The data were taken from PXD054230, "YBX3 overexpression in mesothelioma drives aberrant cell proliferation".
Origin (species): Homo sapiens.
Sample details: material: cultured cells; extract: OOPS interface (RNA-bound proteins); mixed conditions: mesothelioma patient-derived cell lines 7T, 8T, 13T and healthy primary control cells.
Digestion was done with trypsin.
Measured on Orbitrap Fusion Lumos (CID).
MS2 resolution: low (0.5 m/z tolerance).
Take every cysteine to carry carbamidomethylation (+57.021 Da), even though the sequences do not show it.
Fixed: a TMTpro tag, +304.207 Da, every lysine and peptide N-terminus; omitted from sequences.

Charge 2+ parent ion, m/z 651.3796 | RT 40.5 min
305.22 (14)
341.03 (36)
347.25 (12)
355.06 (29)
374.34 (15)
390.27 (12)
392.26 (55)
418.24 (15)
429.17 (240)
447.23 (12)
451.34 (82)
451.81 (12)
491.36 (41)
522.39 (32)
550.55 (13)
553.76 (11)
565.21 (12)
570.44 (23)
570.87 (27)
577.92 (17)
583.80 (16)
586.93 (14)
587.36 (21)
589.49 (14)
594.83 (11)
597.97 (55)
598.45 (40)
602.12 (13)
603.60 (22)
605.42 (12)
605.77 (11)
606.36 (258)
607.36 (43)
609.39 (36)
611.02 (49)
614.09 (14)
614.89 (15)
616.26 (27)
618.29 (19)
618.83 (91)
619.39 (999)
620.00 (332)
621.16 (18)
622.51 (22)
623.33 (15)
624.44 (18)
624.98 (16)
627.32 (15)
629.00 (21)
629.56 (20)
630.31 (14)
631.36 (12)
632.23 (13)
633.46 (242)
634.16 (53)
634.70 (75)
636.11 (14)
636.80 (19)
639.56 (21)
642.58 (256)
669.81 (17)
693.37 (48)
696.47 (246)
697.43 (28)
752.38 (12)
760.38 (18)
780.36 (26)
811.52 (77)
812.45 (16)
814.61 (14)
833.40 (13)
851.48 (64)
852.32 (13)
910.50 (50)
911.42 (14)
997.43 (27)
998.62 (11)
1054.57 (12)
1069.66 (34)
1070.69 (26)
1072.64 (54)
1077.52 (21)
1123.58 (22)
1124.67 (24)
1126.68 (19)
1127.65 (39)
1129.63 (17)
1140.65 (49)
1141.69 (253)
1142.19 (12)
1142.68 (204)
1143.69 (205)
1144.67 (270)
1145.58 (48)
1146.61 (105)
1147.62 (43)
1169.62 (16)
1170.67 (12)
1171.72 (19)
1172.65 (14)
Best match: SVDSSAK (99%)
Modifications: only the fixed ones
Elemental formula: C43[13C]14H98N10[15N]4O19
Calculated mass: 1300.7484 Da
Backbone bonds with an ion: 6 of 6
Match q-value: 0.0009
Fragment ions: 606.36 = b3; 642.58 = prec-18^2+; 696.47 = y4; 451.34 = y1; 811.52 = y5; 851.48 = b6; 392.26 = b1; 910.50 = y6; 693.37 = b4; 607.36 = b3 13C; 491.36 = b2; 609.39 = y3; 522.39 = y2; 697.43 = y4 13C; 780.36 = b5; 812.45 = y5 13C; 911.42 = y6 13C; 852.32 = b6 13C